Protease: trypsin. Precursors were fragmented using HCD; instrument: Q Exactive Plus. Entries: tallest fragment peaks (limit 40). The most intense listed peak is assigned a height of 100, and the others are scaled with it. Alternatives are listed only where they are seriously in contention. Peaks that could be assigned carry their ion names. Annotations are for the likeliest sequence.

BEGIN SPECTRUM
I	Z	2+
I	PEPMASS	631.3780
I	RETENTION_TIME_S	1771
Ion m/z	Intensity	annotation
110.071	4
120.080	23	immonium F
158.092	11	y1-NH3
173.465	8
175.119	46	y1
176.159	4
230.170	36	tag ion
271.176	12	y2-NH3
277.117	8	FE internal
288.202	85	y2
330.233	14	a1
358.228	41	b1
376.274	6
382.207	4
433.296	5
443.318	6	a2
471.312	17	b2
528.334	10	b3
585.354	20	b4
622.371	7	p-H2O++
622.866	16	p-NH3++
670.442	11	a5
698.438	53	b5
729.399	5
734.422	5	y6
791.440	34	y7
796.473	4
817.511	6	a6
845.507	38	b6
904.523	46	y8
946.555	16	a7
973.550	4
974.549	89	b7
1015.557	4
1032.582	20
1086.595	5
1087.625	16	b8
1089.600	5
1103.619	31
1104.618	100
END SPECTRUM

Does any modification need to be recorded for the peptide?
Yes, it bears a TMT 6/10/11-plex tag on the N-terminus.

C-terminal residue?
Arginine, symbol R.

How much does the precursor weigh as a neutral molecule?
Taking the proton mass 1.00728 off the m/z and then multiplying by 2 gives 1260.741 Da.

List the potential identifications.
(tmt)-QLGGLFELR [0.99]

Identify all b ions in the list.
b1, b2, b3, b4, b5, b6, b7 and b8.

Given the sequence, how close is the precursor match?
The deviation from the calculated m/z of 631.3769 is +1.7 ppm.